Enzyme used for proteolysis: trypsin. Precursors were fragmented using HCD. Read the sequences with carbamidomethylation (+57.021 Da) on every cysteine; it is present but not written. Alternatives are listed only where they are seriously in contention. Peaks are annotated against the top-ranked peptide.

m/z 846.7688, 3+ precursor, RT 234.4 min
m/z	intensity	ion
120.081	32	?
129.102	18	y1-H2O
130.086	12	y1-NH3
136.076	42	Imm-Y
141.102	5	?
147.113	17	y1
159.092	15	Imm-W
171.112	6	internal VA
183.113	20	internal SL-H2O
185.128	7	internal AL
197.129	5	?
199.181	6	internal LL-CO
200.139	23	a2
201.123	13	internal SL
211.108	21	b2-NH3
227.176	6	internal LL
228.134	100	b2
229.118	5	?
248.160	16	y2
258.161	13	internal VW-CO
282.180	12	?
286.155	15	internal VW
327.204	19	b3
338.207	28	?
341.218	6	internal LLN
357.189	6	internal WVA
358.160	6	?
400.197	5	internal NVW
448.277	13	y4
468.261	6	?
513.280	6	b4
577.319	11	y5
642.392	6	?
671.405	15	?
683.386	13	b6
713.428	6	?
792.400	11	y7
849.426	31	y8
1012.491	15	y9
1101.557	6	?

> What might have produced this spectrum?
LNVWVALLNLENM(ox)YGSQESLTK [99%]

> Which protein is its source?
Protein RRP5 homolog (PDCD11, Q14690), residues 1658 to 1679.

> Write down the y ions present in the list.
y1, y2, y4, y5, y7, y8 and y9.